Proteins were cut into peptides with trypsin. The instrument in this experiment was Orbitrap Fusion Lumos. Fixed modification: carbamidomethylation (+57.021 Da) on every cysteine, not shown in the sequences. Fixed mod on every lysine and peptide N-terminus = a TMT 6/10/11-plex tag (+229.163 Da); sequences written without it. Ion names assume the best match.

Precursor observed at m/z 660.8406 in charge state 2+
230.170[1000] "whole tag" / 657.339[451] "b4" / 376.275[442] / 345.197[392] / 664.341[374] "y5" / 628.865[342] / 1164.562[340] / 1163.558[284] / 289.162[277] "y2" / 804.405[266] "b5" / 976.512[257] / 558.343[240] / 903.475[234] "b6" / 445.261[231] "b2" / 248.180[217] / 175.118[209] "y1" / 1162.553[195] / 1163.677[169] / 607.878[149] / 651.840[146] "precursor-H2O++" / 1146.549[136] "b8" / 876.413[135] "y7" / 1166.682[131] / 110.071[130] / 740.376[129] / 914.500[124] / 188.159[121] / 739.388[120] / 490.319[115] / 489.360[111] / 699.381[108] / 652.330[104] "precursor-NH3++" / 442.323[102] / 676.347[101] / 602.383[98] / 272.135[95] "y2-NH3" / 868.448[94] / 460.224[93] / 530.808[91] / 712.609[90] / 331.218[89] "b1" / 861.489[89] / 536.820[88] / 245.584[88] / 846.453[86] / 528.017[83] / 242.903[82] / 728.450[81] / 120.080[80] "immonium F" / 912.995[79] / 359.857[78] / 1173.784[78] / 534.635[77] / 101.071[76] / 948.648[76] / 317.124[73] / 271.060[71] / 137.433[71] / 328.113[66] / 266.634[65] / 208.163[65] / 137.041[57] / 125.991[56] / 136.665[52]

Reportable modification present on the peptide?
Nope.

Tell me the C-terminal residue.
Arginine (R)

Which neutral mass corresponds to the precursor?
Multiplying (m/z − 1.00728) by 2 gives a neutral mass of 1319.667 Da.

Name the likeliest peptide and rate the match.
TNPDFVENR - high

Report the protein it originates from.
Platelet endothelial cell adhesion molecule (PECAM1, A0ABI7ZV61), residues 745 to 753.

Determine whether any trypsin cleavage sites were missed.
It has none.